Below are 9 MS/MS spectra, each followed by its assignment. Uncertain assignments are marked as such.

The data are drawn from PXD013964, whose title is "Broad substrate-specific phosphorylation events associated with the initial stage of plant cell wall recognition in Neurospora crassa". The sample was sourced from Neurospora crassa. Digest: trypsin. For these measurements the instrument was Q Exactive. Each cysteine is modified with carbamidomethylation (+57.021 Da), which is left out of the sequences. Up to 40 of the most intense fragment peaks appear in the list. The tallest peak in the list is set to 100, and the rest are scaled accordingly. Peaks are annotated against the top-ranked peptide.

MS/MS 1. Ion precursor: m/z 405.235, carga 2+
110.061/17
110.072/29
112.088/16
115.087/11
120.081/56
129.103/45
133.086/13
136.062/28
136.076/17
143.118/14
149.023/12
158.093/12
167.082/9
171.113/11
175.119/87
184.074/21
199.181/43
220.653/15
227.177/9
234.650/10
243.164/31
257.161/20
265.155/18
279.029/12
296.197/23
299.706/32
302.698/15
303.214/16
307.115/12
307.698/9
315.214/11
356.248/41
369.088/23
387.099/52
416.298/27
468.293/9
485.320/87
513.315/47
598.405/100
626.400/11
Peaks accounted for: 129.103 y(1)-H2O, 110.072 imm. H, 257.161 b(2)
ID: KQPHATK - weak

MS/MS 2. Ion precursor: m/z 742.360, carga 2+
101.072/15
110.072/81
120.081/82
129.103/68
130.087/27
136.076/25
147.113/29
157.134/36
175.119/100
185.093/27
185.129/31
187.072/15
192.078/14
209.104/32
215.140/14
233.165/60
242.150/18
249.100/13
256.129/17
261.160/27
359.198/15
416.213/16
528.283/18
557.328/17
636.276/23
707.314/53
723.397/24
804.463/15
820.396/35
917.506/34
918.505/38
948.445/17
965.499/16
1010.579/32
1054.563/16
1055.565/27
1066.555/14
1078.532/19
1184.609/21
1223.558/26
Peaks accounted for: 175.119 y(1), 120.081 imm. F, 233.165 a(2), 707.314 y(7), 820.396 y(8), 261.160 b(2), 1223.558 y(12), 636.276 y(6), 948.445 y(9), 101.072 imm. Q
ID: FLSSTQIASAGMDR - strong
Explained intensity: 36% | Bond coverage: 6 of 13 | Protein match: Ribosome biogenesis protein ytm1 (ytm1, Q9C2I5) | Residues: 176-189 | Protein's organism: Neurospora crassa

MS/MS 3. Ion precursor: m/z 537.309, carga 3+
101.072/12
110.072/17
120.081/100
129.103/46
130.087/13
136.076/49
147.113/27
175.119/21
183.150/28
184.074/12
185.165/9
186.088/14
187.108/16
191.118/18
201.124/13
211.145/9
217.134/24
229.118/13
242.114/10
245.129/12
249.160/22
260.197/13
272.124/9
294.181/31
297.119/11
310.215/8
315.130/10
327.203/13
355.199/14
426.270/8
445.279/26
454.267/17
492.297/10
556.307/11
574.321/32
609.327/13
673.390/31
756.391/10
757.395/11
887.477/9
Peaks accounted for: 129.103 y(1)-H2O, 574.321 y(5), 673.390 y(6), 147.113 y(1), 445.279 y(4), 454.267 b(5), 355.199 b(4), 327.203 a(4), 260.197 y(2), 130.087 y(1)-NH3, 101.072 imm. Q, 297.119 int EGQ-H2O, 556.307 y(5)-H2O, 242.114 b(3), 315.130 int EGQ, 272.124 int GVD, 887.477 y(8), 310.215 int PIV, 426.270 a(5)
ID: SGPIVIGVDVVEGQLK - very strong
Explained intensity: 41% | Bond coverage: 9 of 15 | Protein match: Eukaryotic translation initiation factor 5B (NCU05270, Q7S829) | Residues: 981-996 | Protein's organism: Neurospora crassa

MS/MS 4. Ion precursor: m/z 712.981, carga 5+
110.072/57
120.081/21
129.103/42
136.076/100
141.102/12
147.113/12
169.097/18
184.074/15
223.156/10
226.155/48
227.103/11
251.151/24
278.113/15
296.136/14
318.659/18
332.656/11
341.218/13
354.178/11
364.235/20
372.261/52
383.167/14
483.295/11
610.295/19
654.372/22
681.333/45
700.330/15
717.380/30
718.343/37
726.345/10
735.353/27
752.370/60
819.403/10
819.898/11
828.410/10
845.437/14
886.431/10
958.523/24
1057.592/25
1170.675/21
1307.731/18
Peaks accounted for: 136.076 imm. Y, 752.370 b(8), 110.072 imm. H, 372.261 y(3), 226.155 int PK, 681.333 b(7), 129.103 y(1)-H2O, 718.343 int PEKDFT, 717.380 y(6), 735.353 b(14)²⁺, 1057.592 y(9), 251.151 int IH, 958.523 y(8), 654.372 y(11)²⁺, 120.081 imm. F, 1170.675 y(10), 364.235 int LIH, 610.295 b(6), 1307.731 y(11), 169.097 int AP, 278.113 int YN, 383.167 b(4), 296.136 b(3), 845.437 y(7), 341.218 int NLL, 141.102 int AP-CO, 147.113 y(1), 227.103 int PE, 819.898 b(16)²⁺ M+1, 332.656 b(7)-NH3²⁺, 354.178 int NAAP, 483.295 y(4)-H2O, 223.156 int IH-CO, 828.410 y(7)-NH3, 726.345 b(14)-H2O²⁺, 819.403 b(16)²⁺
ID: ASHSLNAAPEKDFTPAYNLLIHLVLQSEEPKK - very strong
Explained intensity: 94% | Bond coverage: 15 of 31 | Protein match: Eukaryotic translation initiation factor 3 subunit M (NCU02813, Q7SEK1) | Residues: 49-80 | Protein's organism: Neurospora crassa

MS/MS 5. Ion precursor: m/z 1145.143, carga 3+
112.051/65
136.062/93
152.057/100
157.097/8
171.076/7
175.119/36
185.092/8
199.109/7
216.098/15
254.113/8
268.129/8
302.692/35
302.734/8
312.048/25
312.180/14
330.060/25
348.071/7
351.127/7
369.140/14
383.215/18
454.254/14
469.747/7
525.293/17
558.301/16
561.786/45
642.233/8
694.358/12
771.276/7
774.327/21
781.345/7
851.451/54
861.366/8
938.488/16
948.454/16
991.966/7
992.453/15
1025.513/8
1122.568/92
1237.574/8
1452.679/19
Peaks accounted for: 1122.568 y(11), 851.451 y(8), 561.786 y(11)²⁺, 175.119 y(1), 1452.679 y(15), 383.215 y(3), 525.293 y(5), 938.488 y(9), 948.454 y(20)²⁺, 216.098 b(2), 312.180 y(2), 454.254 y(4), 185.092 int SP, 1237.574 y(12), 157.097 int SP-CO, 1025.513 y(10), 991.966 y(21)²⁺, 199.109 int PT, 469.747 y(9)²⁺
ID: QSS[+79.9663]TASDES[+79.9663]VEAVSPTSSAGGTDPSSPTQAAAHR - very weak; else QSS[+79.9663]TAS[+79.9663]DESVEAVSPTSSAGGTDPSSPTQAAAHR - very weak; else QSSTAS[+79.9663]DES[+79.9663]VEAVSPTSSAGGTDPSSPTQAAAHR - very weak; else QSS[+79.9663]TASDESVEAVS[+79.9663]PTSSAGGTDPSSPTQAAAHR - very weak

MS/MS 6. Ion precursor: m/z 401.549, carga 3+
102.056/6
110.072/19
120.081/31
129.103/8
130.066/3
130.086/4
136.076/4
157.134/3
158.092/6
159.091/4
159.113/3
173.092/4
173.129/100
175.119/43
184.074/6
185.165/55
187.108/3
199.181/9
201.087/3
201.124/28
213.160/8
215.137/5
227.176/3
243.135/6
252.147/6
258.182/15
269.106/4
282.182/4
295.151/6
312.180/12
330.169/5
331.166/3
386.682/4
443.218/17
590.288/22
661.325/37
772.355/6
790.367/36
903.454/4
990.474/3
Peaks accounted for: 173.129 int SL-CO, 185.165 a(2), 175.119 y(1), 661.325 y(5), 790.367 y(6), 120.081 imm. F, 201.124 int SL, 590.288 y(4), 110.072 imm. H, 443.218 y(3), 312.180 y(2), 213.160 b(2), 295.151 y(2)-NH3, 772.355 y(6)-H2O, 102.056 imm. E, 243.135 int LE, 158.092 y(1)-NH3, 215.137 int LE-CO, 330.169 int SLE, 269.106 int MH, 903.454 y(7), 386.682 y(6)-H2O²⁺, 282.182 b(3)-H2O, 173.092 int EA-CO, 331.166 y(5)²⁺, 159.113 int VS-CO, 187.108 int VS, 201.087 int EA
ID: LVSLEAFMHR - very strong
Explained intensity: 87% | Bond coverage: 8 of 9 | Protein match: Homeobox domain-containing protein (kal-1, Q7S7W0) | Residues: 322-331 | Protein's organism: Neurospora crassa

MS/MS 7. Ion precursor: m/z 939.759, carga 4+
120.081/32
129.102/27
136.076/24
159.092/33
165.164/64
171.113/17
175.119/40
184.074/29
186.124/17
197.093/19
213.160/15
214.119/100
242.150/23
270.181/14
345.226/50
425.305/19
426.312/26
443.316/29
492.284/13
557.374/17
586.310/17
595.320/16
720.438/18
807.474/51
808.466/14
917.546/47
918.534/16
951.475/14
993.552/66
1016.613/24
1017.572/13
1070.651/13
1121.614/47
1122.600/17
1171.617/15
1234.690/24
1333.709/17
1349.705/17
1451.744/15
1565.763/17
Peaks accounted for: 917.546 y(8), 175.119 y(1), 159.092 imm. W, 120.081 imm. F, 136.076 imm. Y, 1016.613 y(9), 1234.690 y(22)²⁺, 242.150 int GLA, 1333.709 y(12), 586.310 b(11)-H2O²⁺, 595.320 b(11)²⁺, 1171.617 b(11)-H2O, 270.181 int LVG, 951.475 y(16)²⁺
ID: KVFTWGLNAATVLVGLALYEFETTDVGLTETIKR - weak

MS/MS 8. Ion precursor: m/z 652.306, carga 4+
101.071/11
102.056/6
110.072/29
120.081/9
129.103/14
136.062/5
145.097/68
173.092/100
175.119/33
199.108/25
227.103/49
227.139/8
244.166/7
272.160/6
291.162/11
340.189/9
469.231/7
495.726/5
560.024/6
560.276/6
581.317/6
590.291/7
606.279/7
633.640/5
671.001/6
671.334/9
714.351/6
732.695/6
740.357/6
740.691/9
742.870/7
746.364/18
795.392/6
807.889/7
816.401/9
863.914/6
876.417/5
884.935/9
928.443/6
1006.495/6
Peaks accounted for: 173.092 b(2), 145.097 a(2), 227.103 int PE, 175.119 y(1), 110.072 imm. H, 199.108 int PE-CO, 291.162 y(4)²⁺, 340.189 int PEI, 816.401 y(13)-H3PO4²⁺, 120.081 imm. F, 884.935 y(14)-H3PO4²⁺, 742.870 y(12)-H3PO4²⁺, 244.166 a(3), 469.231 int PEIE, 272.160 b(3), 102.056 imm. E, 1006.495 b(9)-H2O, 581.317 y(4)
ID: TAVPEIEHFS[+79.9663]ISRESFDSYRR - weak; else TAVPEIEHFSIS[+79.9663]RESFDSYRR - very weak; else TAVPEIEHFSISRES[+79.9663]FDSYRR - very weak
Protein match: Uncharacterized protein (NCU00521, Q7SCL6) | Residues: 102-122 | Protein's organism: Neurospora crassa

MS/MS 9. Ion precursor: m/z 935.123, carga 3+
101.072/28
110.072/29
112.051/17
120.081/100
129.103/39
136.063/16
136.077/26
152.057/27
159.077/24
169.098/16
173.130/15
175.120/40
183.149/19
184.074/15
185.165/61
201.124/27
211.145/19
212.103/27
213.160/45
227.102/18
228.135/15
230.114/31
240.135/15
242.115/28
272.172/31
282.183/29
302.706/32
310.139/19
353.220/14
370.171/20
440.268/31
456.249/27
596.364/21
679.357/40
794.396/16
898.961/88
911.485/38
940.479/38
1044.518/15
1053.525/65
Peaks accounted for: 120.081 imm. F, 898.961 y(15)²⁺, 1053.525 y(18)-H3PO4²⁺, 185.165 a(2), 213.160 b(2), 679.357 y(11)²⁺, 175.120 y(1), 940.479 y(16)-H3PO4²⁺, 911.485 y(7), 440.268 y(4), 272.172 y(2), 230.114 int TQ, 282.183 b(3)-H2O, 101.072 imm. Q, 456.249 y(7)²⁺, 201.124 int LS, 212.103 int TQ-H2O, 159.077 int SA, 596.364 y(5), 211.145 int PI, 183.149 int PI-CO, 227.102 int PE, 169.098 int PA, 228.135 int IN, 173.130 int LS-CO, 353.220 b(4)-H2O
ID: VLSATQPET[+79.9663]PINDALFDWERPAPR - strong
Explained intensity: 74% | Bond coverage: 8 of 23 | Protein match: non-specific serine/threonine protein kinase (un-1, V5IPR0) | Residues: 373-396 | Protein's organism: Neurospora crassa